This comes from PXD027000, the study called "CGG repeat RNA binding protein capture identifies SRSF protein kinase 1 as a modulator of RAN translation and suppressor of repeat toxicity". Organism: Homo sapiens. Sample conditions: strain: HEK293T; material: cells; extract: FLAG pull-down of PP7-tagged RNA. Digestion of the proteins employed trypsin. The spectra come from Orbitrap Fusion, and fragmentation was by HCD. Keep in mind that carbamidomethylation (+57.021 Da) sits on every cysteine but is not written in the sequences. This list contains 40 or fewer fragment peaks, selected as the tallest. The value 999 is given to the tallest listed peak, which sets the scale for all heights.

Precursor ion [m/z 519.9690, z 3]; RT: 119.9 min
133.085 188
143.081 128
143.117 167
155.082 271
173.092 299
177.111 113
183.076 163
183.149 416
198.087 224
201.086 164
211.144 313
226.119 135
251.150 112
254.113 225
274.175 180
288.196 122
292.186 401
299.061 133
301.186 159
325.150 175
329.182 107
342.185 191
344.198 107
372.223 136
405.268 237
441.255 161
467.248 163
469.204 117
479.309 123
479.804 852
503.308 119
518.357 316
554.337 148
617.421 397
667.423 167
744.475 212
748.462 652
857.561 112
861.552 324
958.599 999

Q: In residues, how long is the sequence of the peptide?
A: Residue count: 15.

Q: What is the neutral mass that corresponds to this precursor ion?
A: The calculation (m/z − 1.00728) × 3 returns 1556.885 Da.

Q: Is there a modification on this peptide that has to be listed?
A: Yes. Present: a heavy SILAC label on K15.

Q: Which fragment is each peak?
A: {"292.186": "y(2)+", "405.268": "y(3)+", "518.357": "y(4)+", "617.421": "y(5)+", "748.462": "y(6)+", "861.552": "y(7)+", "958.599": "y(8)+", "479.804": "y(8)++", "201.086": "b(2)+", "274.175": "y(2)-H2O+", "183.076": "b(2)-H2O+", "254.113": "b(3)-H2O+", "325.150": "b(4)-H2O+", "469.204": "b(6)-H2O+", "173.092": "a(2)+", "143.081": "internal AA", "183.149": "internal LP-CO", "211.144": "internal LP", "251.150": "internal IH", "329.182": "internal ASGL", "342.185": "internal PLM", "344.198": "internal LMV", "441.255": "internal PLMV", "554.337": "internal PLMVI", "667.423": "internal PLMVII"}

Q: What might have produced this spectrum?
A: EAAASGLPLMVIIHK(+8.01)
How sure: almost certain

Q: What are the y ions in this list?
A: y2, y3, y4, y5, y6, y7 and y8.